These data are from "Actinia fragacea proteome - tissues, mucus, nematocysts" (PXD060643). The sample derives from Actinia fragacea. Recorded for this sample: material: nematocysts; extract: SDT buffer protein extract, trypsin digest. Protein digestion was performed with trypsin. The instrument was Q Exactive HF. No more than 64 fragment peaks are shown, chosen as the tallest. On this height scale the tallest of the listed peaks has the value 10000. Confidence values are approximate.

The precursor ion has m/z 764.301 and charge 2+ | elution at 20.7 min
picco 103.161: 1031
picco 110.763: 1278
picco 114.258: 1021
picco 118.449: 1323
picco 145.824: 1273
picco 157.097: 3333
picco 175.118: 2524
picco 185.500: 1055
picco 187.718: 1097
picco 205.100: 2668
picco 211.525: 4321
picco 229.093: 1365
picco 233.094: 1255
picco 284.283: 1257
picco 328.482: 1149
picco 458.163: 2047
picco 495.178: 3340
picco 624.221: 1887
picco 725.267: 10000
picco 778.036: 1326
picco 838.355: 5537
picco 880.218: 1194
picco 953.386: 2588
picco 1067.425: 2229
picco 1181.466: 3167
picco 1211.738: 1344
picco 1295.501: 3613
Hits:
1. TMNNNDITEC[Carbamidomethyl]C[Carbamidomethyl]R, almost certain, 99%
Monoisotopic mass: 1526.5912 Da
Explained intensity: 66%
Cleavages seen: 9 of 11
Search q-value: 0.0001
Precursor neutral mass: 1526.587 Da
Order not shown by the fragments: T1-M2
Peaks accounted for: 175.118 -> y1 | 205.100 -> a2 | 229.093 -> internal-NN | 233.094 -> b2 | 458.163 -> internal-NNND | 495.178 -> y3 | 624.221 -> y4 | 725.267 -> y5 | 838.355 -> y6 | 953.386 -> y7 | 1067.425 -> y8 | 1181.466 -> y9 | 1295.501 -> y10